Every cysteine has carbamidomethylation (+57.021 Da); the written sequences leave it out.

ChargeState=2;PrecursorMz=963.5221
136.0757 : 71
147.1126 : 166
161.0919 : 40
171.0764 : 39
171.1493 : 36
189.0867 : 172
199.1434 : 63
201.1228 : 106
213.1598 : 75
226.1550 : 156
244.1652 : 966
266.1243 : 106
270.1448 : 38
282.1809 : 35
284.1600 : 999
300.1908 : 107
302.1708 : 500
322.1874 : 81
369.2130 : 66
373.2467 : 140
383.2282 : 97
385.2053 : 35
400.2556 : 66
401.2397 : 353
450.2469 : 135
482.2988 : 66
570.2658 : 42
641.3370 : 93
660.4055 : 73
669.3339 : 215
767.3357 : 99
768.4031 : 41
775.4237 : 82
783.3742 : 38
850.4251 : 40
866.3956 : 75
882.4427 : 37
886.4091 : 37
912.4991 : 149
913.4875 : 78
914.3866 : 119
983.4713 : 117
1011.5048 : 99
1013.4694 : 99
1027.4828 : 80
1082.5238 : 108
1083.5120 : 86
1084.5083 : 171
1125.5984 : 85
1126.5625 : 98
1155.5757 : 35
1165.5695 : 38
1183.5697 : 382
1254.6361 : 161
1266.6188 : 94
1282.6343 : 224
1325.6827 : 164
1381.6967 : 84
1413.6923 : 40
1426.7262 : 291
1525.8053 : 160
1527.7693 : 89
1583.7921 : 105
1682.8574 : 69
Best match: TSIVVTAENVHDFLGVPK
Estimated probability: 99%
PTMs: none; Precursor mass error: +2.0 ppm; Intensity explained: 64%; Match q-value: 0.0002; Observed mass: 1925.030 Da; Order not shown by the fragments: T1-S2, N9-V10
Assignments: y1 147.1126; a2 161.0919; b2-H2O 171.0764; internal VV-CO 171.1493; b2 189.0867; internal VV 199.1434; internal SI 201.1228; internal IV 213.1598; y2-H2O 226.1550; y2 244.1652; internal SIV-H2O 282.1809; b3-H2O 284.1600; internal SIV 300.1908; b3 302.1708; a4 373.2467; b4-H2O 383.2282; y4 400.2556; b4 401.2397; b5-H2O 482.2988; y6 660.4055; y7 775.4237; y8 912.4991; y10 1125.5984; y11 1254.6361; b12 1266.6188; y12 1325.6827; b13 1413.6923; y13 1426.7262; y14 1525.8053; b15 1583.7921; b16 1682.8574

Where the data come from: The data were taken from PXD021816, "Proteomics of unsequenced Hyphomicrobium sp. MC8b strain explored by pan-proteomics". The analysed material came from Hyphomicrobium sp. MC8b. The proteins were cleaved with trypsin. Measured on Q Exactive HF.